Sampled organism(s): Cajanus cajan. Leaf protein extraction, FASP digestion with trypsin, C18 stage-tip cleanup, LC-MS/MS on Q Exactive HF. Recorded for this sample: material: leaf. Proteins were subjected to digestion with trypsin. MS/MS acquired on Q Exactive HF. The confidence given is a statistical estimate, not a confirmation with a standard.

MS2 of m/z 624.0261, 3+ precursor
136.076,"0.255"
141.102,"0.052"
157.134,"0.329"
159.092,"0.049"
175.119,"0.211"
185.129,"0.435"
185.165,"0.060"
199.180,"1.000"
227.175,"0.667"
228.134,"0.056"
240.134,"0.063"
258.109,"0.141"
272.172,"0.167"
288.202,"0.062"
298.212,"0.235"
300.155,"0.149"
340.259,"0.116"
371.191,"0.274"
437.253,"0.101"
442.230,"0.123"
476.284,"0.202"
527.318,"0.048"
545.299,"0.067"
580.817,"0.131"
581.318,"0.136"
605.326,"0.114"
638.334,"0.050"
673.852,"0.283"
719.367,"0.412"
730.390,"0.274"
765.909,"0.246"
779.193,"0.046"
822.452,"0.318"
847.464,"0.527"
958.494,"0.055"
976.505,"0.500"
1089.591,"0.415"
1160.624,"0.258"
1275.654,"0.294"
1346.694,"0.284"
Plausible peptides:
- ILLAIADALEKNESTIR (99%)
Molecular formula: C82H144N22O27; Calculated monoisotopic mass: 1869.0571 Da; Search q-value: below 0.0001; Protein match: Delta-1-pyrroline-5-carboxylate synthase (KK1_020995, A0A151UBT2); Measured neutral mass: 1869.056 Da; Residues the ladder does not order: S14-T15
Peak labels: 199.180 a2; 227.175 b2; 847.464 y7; 976.505 y8; 185.129 int(LA); 1089.591 y9; 719.367 y6; 157.134 int(LA-CO); 822.452 y15(2+); 1275.654 y11; 1346.694 y12; 673.852 y12(2+); 730.390 y13(2+); 371.191 int(AIAD); 1160.624 y10; 765.909 y14(2+); 298.212 int(LLA); 175.119 y1; 476.284 y4; 300.155 int(IAD); 258.109 int(ADA); 581.318 y10(2+) M+1; 580.817 y10(2+); 340.259 b3; 605.326 y5; 545.299 y9(2+); 288.202 y2; 958.494 y8-H2O; 638.334 y11(2+)